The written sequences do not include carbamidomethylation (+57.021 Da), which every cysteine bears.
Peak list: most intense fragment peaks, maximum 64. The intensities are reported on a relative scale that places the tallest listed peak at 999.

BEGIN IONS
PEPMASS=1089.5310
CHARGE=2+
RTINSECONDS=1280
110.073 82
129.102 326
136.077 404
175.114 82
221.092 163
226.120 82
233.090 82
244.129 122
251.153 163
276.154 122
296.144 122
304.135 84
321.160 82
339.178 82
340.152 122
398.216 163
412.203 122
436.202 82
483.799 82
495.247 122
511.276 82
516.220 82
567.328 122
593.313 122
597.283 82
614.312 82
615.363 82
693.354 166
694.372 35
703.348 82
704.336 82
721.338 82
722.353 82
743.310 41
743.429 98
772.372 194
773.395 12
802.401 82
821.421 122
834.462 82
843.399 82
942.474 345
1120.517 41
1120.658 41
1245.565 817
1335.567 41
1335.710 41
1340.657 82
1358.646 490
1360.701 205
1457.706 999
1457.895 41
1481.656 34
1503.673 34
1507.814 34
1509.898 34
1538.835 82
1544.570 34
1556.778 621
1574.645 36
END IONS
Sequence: AGYSDKVVIGMDVAASEFYR (0.90)
Mods: none | Molecular formula: C97H148N24O31S | Monoisotopic mass: 2177.0463 Da | Error: +0.5 ppm | Explained intensity: 56% | Backbone bonds with an ion: 7 of 19 | Source protein: Alpha-enolase (ENO1, Q9XSJ4) | Location: 234-253 | Order not fixed by the main ion series: A1-K6, G10-D12, A15-R20
What each peak is: 772.372 (y6), 843.399 (y7), 942.474 (y8), 1245.565 (y11), 1358.646 (y12), 1457.706 (y13), 1556.778 (y14), 721.338 (b7), 321.160 (y2-NH3), 703.348 (b7-H2O), 704.336 (b7-NH3), 802.401 (b8-H2O), 693.354 (a7), 221.092 (internal-GY), 244.129 (internal-DK), 136.077 (immonium Y)

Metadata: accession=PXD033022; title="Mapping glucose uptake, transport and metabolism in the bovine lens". Sample organism: Bos taurus. Cleavage enzyme: trypsin. Which instrument? TripleTOF 5600.